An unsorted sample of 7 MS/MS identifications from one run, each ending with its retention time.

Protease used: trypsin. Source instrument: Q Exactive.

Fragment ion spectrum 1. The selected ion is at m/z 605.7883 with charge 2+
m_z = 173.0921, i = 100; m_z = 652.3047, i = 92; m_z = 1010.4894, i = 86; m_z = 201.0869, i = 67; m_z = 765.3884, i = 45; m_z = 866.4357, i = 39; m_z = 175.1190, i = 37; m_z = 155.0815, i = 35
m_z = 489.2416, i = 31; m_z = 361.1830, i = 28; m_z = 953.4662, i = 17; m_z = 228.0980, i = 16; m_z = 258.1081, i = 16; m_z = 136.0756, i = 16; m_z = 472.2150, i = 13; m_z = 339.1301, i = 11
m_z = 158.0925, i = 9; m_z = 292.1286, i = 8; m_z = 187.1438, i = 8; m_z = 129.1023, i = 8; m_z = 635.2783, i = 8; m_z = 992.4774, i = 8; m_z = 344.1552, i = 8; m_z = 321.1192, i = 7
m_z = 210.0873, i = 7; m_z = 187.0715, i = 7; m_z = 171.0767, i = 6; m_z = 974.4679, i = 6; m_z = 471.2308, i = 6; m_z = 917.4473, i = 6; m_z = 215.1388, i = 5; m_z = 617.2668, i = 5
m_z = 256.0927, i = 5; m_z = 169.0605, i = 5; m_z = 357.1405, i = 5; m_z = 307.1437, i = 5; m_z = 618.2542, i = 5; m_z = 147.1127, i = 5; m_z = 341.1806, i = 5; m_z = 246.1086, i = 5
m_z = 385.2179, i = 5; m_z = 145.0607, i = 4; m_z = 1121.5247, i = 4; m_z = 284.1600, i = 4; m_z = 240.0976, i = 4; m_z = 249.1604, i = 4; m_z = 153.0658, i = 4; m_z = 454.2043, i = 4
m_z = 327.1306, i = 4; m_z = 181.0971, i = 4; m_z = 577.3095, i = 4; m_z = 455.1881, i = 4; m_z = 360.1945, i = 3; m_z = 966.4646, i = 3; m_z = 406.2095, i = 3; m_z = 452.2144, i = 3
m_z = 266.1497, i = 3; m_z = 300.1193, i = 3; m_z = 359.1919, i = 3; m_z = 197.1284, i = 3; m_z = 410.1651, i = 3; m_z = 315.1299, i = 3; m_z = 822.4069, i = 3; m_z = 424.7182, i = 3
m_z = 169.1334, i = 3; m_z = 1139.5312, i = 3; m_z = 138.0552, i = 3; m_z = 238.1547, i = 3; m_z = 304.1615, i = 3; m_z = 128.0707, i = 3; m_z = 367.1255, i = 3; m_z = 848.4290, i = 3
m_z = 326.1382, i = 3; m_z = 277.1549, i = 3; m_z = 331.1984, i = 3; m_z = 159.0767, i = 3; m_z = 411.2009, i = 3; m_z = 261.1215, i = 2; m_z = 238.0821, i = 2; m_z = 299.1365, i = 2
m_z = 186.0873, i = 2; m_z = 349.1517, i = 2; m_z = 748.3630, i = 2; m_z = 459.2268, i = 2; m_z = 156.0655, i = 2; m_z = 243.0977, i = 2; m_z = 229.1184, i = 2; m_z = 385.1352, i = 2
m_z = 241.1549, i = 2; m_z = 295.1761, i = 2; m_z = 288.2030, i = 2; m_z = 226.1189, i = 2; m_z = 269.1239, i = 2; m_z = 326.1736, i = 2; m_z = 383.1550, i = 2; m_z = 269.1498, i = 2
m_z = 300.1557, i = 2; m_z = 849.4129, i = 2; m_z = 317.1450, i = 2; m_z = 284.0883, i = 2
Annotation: 136.08 -> imm. Y | 145.06 -> int GS | 158.09 -> y1-17 | 159.08 -> int EG-28 | 169.06 -> int EG-18 | 173.09 -> a2 | 175.12 -> y1 | 186.09 -> int QG | 187.07 -> int EG | 187.14 -> int TL-28 | 197.13 -> int TL-18 | 201.09 -> b2 | 215.14 -> int TL | 228.10 -> int GST-18 | 240.10 -> b3-18 | 246.11 -> int GST | 249.16 -> int LY-28 | 258.11 -> b3 | 277.15 -> int LY | 292.13 -> int YQ | 304.16 -> y2 | 315.13 -> int QGE | 327.13 -> b4-18 | 344.16 -> y3-17 | 349.15 -> int YQG | 359.19 -> int GSTL | 361.18 -> y3 | 424.72 -> y7-18^2+ | 471.23 -> y4-18 | 472.22 -> y4-17 | 489.24 -> y4 | 635.28 -> y5-17 | 652.30 -> y5 | 748.36 -> y6-17 | 765.39 -> y6 | 848.43 -> y7-18 | 849.41 -> y7-17 | 866.44 -> y7 | 953.47 -> y8 | 992.48 -> y9-18 | 1010.49 -> y9 | 1121.52 -> y10-18 | 1139.53 -> y10
Suggested sequence: AEGSTLYQGER 0.99
Retention time: 29.3 min

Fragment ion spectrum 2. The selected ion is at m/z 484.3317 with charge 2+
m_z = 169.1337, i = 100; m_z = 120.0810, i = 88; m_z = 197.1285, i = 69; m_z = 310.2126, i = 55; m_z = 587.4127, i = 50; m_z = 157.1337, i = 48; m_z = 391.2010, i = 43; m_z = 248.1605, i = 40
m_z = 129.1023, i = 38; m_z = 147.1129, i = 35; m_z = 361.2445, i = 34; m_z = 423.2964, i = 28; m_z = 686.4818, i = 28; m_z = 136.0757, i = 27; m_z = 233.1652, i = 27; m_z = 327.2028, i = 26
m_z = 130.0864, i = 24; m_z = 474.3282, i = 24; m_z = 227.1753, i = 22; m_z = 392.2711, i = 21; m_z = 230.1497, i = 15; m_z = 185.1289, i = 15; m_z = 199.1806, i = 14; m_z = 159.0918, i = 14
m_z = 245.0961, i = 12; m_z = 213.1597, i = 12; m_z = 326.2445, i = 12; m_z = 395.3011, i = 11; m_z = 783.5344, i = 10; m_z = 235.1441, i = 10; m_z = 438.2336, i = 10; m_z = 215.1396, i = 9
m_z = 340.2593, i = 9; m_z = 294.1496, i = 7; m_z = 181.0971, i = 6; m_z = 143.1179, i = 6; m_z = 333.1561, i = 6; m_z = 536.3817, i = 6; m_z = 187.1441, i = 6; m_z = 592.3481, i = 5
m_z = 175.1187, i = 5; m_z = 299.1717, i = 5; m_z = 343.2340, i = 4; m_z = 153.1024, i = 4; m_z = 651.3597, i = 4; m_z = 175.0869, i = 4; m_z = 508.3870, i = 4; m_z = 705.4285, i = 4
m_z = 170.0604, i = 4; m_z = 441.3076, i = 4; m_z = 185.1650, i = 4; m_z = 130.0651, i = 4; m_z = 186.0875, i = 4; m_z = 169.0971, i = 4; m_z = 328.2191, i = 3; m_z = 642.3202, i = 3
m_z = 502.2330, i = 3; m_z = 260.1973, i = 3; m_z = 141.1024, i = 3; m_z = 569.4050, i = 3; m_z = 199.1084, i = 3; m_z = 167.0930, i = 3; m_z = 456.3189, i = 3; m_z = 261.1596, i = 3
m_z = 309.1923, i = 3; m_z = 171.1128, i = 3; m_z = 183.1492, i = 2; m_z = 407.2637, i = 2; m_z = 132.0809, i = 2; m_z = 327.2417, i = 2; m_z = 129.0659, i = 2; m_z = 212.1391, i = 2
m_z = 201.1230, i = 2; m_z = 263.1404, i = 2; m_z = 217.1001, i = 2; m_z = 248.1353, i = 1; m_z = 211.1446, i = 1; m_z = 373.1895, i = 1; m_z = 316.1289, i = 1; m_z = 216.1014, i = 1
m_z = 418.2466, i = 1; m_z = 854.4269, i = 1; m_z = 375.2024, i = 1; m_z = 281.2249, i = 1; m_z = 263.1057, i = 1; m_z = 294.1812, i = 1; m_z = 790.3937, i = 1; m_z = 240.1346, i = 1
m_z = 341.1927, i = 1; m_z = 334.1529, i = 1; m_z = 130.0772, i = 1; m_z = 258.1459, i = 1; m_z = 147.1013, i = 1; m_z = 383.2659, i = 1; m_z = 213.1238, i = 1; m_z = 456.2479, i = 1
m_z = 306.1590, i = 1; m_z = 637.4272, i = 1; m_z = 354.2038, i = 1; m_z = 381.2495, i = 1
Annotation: 129.10 -> y1-18 | 130.09 -> y1-17 | 147.11 -> y1 | 157.13 -> a2 | 185.13 -> b2 | 230.15 -> y2-18 | 248.16 -> y2 | 310.21 -> int PVI | 326.24 -> int VII | 340.26 -> int IIL | 343.23 -> y3-18 | 361.24 -> y3 | 381.25 -> b4 | 383.27 -> y7-18^2+ | 392.27 -> y7^2+ | 423.30 -> int PVII | 441.31 -> int IILT | 456.32 -> y4-18 | 474.33 -> y4 | 536.38 -> int PVIIL | 569.41 -> y5-18 | 587.41 -> y5 | 637.43 -> int PVIILT | 686.48 -> y6 | 783.53 -> y7
Suggested sequence: LAPVIILTK 0.99
Retention time: 67.3 min

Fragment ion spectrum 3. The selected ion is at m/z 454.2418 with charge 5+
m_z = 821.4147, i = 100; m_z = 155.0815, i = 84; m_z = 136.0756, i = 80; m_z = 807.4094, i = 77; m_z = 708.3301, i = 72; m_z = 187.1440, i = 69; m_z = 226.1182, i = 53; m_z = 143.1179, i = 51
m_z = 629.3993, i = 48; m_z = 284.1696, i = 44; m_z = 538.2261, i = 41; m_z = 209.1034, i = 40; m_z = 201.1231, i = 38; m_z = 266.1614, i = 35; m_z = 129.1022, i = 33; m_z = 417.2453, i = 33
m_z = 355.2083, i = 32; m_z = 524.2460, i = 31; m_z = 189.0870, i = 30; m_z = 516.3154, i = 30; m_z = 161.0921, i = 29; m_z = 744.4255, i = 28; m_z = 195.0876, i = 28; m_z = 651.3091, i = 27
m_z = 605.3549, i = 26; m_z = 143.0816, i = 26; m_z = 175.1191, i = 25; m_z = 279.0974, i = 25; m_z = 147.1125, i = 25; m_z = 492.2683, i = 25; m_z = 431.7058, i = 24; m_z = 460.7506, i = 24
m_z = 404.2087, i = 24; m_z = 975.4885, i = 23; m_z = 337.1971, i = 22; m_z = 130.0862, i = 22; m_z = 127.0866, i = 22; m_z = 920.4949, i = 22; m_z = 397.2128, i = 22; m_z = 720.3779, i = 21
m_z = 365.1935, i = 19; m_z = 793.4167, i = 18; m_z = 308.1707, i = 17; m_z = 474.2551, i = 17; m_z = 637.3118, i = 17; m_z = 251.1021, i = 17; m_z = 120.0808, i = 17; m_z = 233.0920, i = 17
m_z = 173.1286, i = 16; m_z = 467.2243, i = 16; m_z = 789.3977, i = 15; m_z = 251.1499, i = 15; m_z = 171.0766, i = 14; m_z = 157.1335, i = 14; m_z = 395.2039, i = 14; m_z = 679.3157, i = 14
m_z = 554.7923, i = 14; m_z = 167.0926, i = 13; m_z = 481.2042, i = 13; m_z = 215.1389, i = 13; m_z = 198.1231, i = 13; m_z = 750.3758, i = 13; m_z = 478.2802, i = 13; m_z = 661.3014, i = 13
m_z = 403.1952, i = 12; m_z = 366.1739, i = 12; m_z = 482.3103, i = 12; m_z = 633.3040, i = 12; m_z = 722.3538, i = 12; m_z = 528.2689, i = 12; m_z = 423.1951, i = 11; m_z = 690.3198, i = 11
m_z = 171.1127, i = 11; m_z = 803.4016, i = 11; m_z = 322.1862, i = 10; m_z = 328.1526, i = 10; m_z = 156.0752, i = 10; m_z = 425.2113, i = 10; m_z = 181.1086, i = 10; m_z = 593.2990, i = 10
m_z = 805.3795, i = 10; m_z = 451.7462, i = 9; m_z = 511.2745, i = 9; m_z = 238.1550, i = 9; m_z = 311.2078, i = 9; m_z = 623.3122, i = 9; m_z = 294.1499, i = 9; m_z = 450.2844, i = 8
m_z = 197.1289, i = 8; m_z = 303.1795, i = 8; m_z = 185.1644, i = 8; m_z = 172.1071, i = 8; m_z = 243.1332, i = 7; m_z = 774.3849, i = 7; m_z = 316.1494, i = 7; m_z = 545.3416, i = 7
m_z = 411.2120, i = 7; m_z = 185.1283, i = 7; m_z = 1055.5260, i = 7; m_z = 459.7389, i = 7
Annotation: 129.10 -> y1-18 | 130.09 -> y1-17 | 143.12 -> a2 | 147.11 -> y1 | 171.11 -> b2 | 226.12 -> int PGA | 266.16 -> y2-18 | 284.17 -> y2 | 303.18 -> y5^2+ | 308.17 -> int GHL | 316.15 -> int LSD | 322.19 -> int LHA | 337.20 -> y3-18 | 355.21 -> y3 | 365.19 -> b4 | 366.17 -> int HLD | 395.20 -> y7-18^2+ | 404.21 -> y7^2+ | 411.21 -> b8^2+ | 423.20 -> int GHLD | 450.28 -> a5 | 451.75 -> y8-18^2+ | 459.74 -> b9^2+ | 460.75 -> y8^2+ | 474.26 -> y4-18 | 478.28 -> b5 | 481.20 -> int HLDD | 492.27 -> y4 | 511.27 -> y9^2+ | 554.79 -> y10^2+ | 593.30 -> b6 | 605.35 -> y5 | 690.32 -> b7-18 | 708.33 -> b7 | 720.38 -> y6 | 789.40 -> y7-18 | 793.42 -> a8 | 803.40 -> b8-18 | 807.41 -> y7 | 821.41 -> b8 | 920.49 -> y8 | 975.49 -> b10
Suggested sequence: AVGHLDDLPGALSTLSDLHAHK 0.99
Retention time: 69.9 min

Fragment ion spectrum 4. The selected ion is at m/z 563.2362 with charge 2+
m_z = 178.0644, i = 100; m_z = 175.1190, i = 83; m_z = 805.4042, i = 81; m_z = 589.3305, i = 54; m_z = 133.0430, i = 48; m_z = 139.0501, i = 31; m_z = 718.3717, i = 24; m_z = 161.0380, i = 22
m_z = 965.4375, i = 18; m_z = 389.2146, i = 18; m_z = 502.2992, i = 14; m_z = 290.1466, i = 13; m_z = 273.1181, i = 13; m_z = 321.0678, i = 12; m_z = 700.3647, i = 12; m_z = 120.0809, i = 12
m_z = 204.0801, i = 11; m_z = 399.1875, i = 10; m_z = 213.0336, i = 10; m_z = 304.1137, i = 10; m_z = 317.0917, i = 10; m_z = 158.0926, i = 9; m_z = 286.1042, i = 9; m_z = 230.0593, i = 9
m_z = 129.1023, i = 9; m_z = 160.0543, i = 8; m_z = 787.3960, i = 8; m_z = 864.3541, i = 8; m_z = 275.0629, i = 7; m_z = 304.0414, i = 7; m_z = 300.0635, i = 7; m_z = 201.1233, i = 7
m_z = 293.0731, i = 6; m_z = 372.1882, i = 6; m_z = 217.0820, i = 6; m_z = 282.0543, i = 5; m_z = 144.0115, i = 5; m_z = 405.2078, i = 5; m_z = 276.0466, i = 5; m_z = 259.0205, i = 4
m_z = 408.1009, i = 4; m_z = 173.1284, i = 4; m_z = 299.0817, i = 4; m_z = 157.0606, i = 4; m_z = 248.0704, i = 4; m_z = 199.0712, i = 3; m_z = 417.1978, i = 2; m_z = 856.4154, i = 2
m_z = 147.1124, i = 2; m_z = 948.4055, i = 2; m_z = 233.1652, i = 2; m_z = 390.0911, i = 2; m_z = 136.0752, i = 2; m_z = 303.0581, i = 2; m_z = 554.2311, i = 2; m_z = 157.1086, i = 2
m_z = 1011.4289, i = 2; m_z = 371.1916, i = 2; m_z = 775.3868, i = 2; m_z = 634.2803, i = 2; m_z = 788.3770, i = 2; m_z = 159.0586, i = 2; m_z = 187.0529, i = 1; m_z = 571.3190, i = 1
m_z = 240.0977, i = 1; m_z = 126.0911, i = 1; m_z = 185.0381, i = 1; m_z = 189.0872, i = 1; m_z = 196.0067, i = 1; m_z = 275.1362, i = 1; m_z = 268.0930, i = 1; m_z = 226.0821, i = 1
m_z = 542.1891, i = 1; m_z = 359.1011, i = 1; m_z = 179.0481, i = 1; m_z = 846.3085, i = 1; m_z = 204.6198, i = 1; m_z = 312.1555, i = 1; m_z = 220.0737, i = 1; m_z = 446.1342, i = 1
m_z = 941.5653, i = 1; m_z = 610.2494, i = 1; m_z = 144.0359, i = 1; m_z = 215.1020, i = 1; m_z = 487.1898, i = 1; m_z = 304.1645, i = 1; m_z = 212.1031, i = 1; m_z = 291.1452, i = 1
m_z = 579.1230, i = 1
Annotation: 133.04 -> a1 | 157.11 -> y1-18 | 158.09 -> y1-17 | 173.13 -> int SL-28 | 175.12 -> y1 | 189.09 -> int SE-28 | 199.07 -> int SE-18 | 201.12 -> int SL | 215.10 -> int VD | 217.08 -> int SE | 220.07 -> int C[Carbamidomethyl]S-28 | 230.06 -> int C[Carbamidomethyl]S-18 | 248.07 -> int C[Carbamidomethyl]S | 273.12 -> y2-17 | 286.10 -> int SES-18 | 290.15 -> y2 | 293.07 -> a2 | 303.06 -> b2-18 | 304.11 -> int SES | 321.07 -> b2 | 372.19 -> y3-17 | 389.21 -> y3 | 390.09 -> b3-18 | 408.10 -> b3 | 417.20 -> int SESL | 502.30 -> y4 | 554.23 -> p-18^2+ | 571.32 -> y5-18 | 589.33 -> y5 | 700.36 -> y6-18 | 718.37 -> y6 | 787.40 -> y7-18 | 788.38 -> y7-17 | 805.40 -> y7 | 948.41 -> y8-17 | 965.44 -> y8
Suggested sequence: C[Carbamidomethyl]C[Carbamidomethyl]SESLVDR 0.99
Retention time: 29.2 min

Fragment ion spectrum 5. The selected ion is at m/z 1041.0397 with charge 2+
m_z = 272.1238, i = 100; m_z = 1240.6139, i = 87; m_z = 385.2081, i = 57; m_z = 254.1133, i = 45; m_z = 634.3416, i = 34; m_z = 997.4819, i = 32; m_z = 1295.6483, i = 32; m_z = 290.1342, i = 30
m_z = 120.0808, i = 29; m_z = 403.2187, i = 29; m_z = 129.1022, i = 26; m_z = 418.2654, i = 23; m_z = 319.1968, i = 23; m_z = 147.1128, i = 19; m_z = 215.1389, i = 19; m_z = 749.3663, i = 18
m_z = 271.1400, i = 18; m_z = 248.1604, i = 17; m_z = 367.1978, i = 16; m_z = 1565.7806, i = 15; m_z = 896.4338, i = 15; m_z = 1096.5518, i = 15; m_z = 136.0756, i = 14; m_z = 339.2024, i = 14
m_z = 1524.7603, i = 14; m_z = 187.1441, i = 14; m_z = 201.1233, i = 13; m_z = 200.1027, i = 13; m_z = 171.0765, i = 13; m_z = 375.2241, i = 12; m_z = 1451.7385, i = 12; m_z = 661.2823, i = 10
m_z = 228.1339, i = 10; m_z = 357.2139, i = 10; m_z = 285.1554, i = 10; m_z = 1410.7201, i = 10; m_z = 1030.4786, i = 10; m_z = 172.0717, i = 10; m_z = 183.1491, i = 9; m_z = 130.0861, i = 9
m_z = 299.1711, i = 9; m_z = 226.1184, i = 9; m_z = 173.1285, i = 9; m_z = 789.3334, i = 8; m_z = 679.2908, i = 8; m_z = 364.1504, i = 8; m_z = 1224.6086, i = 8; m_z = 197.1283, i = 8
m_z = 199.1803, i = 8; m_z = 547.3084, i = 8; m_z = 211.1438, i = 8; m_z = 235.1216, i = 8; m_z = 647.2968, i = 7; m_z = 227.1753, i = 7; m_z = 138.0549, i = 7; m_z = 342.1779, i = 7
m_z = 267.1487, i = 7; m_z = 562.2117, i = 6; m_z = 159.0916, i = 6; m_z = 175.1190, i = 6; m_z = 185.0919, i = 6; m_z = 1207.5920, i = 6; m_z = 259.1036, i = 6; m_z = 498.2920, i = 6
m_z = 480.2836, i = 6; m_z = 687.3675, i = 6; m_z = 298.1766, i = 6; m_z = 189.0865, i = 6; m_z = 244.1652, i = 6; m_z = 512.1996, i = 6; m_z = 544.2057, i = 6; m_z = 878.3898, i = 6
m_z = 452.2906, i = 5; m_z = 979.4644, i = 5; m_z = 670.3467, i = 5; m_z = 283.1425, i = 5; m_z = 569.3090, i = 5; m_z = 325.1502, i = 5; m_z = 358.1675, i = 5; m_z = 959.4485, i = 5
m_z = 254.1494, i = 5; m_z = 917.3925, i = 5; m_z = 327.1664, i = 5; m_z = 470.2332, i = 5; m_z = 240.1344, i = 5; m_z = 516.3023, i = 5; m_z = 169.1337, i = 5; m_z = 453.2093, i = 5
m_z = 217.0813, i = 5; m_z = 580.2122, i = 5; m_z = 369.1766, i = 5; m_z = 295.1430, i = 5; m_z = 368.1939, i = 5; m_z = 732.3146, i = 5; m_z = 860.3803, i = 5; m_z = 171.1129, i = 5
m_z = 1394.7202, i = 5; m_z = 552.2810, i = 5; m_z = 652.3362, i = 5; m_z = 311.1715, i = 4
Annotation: 120.08 -> imm. F | 129.10 -> y1-18 | 130.09 -> y1-17 | 147.11 -> y1 | 171.08 -> b2-18 | 171.11 -> int VA | 172.07 -> int NG | 173.13 -> int VT-28 | 187.14 -> int TL-28 | 189.09 -> b2 | 197.13 -> int TL-18 | 199.18 -> int LI-28 | 200.10 -> int AQ | 201.12 -> int VT | 215.14 -> int TL | 217.08 -> int SE | 227.18 -> int LI | 228.13 -> int IN | 248.16 -> y2 | 271.14 -> int NGV | 272.12 -> b3-18 | 285.16 -> int ING | 290.13 -> b3 | 299.17 -> int VAQ | 319.20 -> y3 | 342.18 -> int NGVA | 364.15 -> int TFD | 375.22 -> a4 | 385.21 -> b4-18 | 403.22 -> b4 | 418.27 -> y4 | 498.29 -> b5-18 | 516.30 -> b5 | 547.31 -> y5 | 634.34 -> y6 | 670.35 -> b7-17 | 687.37 -> b7 | 749.37 -> y7 | 896.43 -> y8 | 979.46 -> y9-18 | 997.48 -> y9 | 1096.55 -> y10 | 1207.59 -> y11-17 | 1224.61 -> y11 | 1295.65 -> y12 | 1394.72 -> y13 | 1451.74 -> y14 | 1565.78 -> y15
Suggested sequence: STTLINGVAQVTFDSEVATK 0.99
Retention time: 76.0 min

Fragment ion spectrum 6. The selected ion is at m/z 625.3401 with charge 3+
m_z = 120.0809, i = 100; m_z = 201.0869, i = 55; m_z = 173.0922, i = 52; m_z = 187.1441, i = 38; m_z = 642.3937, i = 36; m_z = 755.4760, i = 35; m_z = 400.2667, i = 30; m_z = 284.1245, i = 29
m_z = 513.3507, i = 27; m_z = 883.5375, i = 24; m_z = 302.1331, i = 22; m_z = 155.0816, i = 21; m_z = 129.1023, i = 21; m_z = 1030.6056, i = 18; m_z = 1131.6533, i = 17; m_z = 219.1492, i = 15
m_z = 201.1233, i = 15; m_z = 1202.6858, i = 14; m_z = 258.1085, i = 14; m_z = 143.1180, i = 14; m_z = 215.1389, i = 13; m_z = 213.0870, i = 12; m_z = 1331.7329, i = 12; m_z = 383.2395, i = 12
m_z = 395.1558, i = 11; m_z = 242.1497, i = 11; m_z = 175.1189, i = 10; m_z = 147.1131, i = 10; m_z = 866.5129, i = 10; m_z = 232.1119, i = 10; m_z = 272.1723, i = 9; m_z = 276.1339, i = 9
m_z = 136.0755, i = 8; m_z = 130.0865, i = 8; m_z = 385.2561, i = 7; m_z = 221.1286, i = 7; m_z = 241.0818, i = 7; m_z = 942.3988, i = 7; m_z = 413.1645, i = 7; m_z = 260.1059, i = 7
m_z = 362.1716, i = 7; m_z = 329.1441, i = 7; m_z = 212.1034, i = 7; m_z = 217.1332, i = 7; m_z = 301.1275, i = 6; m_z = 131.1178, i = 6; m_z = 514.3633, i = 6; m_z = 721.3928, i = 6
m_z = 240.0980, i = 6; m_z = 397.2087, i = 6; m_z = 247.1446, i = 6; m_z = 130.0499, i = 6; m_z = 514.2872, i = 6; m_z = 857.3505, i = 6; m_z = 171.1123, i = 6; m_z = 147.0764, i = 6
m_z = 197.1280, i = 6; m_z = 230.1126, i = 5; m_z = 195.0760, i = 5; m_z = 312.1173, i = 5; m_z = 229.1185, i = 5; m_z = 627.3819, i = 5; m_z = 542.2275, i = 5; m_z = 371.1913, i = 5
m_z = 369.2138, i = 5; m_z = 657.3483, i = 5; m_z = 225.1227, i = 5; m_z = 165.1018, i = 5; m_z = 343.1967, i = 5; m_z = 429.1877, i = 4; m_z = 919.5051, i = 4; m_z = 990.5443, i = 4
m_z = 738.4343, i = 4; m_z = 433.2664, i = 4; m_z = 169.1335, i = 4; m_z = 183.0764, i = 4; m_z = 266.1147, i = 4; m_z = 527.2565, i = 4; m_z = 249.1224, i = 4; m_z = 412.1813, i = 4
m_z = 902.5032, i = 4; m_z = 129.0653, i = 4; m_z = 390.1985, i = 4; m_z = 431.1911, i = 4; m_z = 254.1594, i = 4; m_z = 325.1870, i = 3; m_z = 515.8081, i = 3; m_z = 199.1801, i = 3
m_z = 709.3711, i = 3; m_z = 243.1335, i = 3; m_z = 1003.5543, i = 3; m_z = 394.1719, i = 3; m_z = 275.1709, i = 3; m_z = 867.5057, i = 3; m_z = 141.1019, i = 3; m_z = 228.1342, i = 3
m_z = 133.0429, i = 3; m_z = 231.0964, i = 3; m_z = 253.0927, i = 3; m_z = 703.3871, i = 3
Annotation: 120.08 -> imm. F | 129.10 -> y1-18 | 130.09 -> y1-17 | 147.11 -> y1 | 173.09 -> a2 | 183.08 -> b2-18 | 187.14 -> int TL-28 | 197.13 -> int TL-18 | 201.09 -> b2 | 213.09 -> int ET-18 | 215.14 -> int TL | 221.13 -> int TF-28 | 225.12 -> int LE-18 | 230.11 -> int QE-28 | 231.10 -> int ET | 240.10 -> int QE-18 | 242.15 -> int LQ | 243.13 -> int LE | 249.12 -> int TF | 254.16 -> int PR | 258.11 -> int QE | 276.13 -> int FQ | 284.12 -> b3-18 | 302.13 -> b3 | 325.19 -> int TLQ-18 | 329.14 -> int QEA | 343.20 -> int TLQ | 371.19 -> int LQE | 383.24 -> y3-17 | 397.21 -> b4-18 | 400.27 -> y3 | 433.27 -> y7-18^2+ | 513.35 -> y4 | 515.81 -> y8^2+ | 642.39 -> y5 | 721.39 -> y12-18^2+ | 755.48 -> y6 | 866.51 -> y7-17 | 883.54 -> y7 | 1030.61 -> y8 | 1131.65 -> y9 | 1202.69 -> y10 | 1331.73 -> y11
Suggested sequence: AETLQEATFQLELPRK 0.99
Likely co-fragmented peptide: YHQEANGGIFVDIINDDAHDAGK, charge 4, m/z 625.54; its peaks: 275.17 -> y3 | 301.13 -> b2 | 390.20 -> y4 | 429.19 -> b3 | 527.26 -> y5 | 857.35 -> b8
Retention time: 66.9 min

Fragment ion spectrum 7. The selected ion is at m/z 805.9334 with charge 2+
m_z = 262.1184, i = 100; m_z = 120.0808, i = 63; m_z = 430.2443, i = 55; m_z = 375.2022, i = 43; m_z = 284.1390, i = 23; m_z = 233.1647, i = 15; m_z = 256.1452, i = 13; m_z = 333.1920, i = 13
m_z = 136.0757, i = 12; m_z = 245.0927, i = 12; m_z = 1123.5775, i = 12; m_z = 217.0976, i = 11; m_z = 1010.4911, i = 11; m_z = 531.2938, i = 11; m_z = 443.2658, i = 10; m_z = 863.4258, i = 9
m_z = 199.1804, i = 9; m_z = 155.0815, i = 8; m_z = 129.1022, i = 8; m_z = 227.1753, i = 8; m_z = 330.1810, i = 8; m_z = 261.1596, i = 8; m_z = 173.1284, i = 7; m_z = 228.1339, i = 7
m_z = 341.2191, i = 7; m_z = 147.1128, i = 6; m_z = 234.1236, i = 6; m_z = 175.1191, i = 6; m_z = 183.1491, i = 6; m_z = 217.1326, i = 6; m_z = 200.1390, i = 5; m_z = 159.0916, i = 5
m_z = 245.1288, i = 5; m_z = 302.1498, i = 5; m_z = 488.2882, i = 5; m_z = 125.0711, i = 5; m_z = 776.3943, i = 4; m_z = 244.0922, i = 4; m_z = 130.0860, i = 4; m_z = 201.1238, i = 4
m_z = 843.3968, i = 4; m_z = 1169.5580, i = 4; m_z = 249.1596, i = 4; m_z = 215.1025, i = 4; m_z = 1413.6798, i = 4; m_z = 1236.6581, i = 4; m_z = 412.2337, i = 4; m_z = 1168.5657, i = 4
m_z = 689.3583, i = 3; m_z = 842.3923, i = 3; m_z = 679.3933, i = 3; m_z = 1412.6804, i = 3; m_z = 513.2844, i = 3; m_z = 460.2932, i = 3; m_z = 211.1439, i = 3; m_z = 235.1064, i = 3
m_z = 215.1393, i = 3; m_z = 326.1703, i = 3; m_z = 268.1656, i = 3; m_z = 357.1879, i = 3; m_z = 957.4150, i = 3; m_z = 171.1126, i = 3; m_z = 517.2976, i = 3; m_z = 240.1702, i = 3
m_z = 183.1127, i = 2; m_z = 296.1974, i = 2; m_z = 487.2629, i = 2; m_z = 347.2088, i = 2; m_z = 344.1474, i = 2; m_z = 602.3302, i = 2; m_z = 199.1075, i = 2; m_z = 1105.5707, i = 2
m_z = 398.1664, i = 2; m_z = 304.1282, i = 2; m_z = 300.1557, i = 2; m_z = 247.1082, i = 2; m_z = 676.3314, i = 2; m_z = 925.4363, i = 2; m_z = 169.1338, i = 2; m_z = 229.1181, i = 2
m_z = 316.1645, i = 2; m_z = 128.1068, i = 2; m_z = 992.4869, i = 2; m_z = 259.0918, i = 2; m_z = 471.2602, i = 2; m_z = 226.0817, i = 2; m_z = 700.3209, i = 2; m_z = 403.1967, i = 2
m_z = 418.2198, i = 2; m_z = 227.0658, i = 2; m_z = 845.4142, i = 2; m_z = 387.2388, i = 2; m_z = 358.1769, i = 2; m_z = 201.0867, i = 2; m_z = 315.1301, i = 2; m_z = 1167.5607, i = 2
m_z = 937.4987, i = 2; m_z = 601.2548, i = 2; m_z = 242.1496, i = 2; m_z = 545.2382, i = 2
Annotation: 120.08 -> imm. F | 129.10 -> y1-18 | 130.09 -> y1-17 | 147.11 -> y1 | 159.09 -> imm. W | 171.11 -> int TP-28 | 199.11 -> int TP | 199.18 -> int LI-28 | 200.14 -> int NL-28 | 217.10 -> int FS-18 | 227.18 -> int LI | 228.13 -> int NL | 233.16 -> int LF-28 | 234.12 -> a2 | 235.11 -> int FS | 245.09 -> b2-17 | 256.15 -> int PW-28 | 261.16 -> int LF | 262.12 -> b2 | 284.14 -> int PW | 316.16 -> y2-17 | 333.19 -> y2 | 341.22 -> int NLI | 347.21 -> a3 | 357.19 -> b3-18 | 358.18 -> b3-17 | 375.20 -> b3 | 412.23 -> y3-18 | 430.24 -> y3 | 460.29 -> a4 | 471.26 -> b4-17 | 488.29 -> b4 | 513.28 -> y4-18 | 531.29 -> y4 | 602.33 -> y5 | 689.36 -> y6 | 776.39 -> y7 | 845.41 -> y8-18 | 863.43 -> y8 | 992.49 -> y9-18 | 1010.49 -> y9 | 1105.57 -> y10-18 | 1123.58 -> y10 | 1236.66 -> y11
Suggested sequence: FNLILFSSSATPWK 0.99
Retention time: 79.3 min